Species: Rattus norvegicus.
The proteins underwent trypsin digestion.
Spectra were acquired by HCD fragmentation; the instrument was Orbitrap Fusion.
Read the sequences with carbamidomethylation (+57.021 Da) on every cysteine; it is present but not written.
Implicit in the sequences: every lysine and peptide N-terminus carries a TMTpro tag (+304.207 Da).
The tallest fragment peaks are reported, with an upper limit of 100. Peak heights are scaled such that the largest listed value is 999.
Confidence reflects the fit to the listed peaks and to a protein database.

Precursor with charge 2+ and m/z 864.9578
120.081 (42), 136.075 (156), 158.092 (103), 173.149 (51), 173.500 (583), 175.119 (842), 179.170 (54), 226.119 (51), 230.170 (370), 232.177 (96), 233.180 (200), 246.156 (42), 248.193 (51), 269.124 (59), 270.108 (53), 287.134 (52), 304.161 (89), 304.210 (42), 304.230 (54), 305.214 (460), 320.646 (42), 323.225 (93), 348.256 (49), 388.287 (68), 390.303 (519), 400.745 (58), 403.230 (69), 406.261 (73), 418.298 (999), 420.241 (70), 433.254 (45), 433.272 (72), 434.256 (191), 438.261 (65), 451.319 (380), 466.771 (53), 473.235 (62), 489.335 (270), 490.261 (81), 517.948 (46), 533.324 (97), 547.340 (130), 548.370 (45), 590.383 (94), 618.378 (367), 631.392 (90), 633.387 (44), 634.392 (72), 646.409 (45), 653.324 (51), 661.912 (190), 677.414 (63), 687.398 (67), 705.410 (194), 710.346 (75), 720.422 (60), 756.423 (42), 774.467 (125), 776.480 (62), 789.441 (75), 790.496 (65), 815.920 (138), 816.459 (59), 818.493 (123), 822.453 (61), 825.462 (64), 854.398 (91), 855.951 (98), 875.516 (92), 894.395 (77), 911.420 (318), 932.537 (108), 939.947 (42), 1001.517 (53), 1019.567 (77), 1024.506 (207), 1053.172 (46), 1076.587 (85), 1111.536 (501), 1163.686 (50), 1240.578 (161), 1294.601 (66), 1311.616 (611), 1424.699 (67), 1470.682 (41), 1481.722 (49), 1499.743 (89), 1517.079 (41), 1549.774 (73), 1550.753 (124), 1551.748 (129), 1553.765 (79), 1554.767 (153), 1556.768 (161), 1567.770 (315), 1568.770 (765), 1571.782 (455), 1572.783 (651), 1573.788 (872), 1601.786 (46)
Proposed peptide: IAESLGGSGYSVER (0.99)
Modifications: only the fixed ones
Chemical formula: C68[13C]7H122N18[15N]2O26
Monoisotopic mass: 1727.9015 Da
Stretches of unproven order: none
Assigned peaks: y1 +R (175.12), y2 +E (304.16), y3 +V (403.23), y4 +S (490.26), y5 +Y (653.32), y6 +G (710.35), y8 +GS (854.40), y9 +G (911.42), y10 +L (1024.51), y11 +S (1111.54), y12 +E (1240.58), y13 +A (1311.62), b1 +I (418.30), b2 +A (489.34), b3 +E (618.38), b4 +S (705.41), b5 +L (818.49), b6 +G (875.52), b7 +G (932.54), b8 +S (1019.57), b9 +G (1076.59), y1-17 (158.09), y2-17 (287.13), y4-17 (473.24), y9-17 (894.40), b4-18 (687.40), a1 (390.30), a3 (590.38), a4 (677.41), a5 (790.50), precursor-18^2+ (855.95), immonium Y (136.08), intact tag (305.21)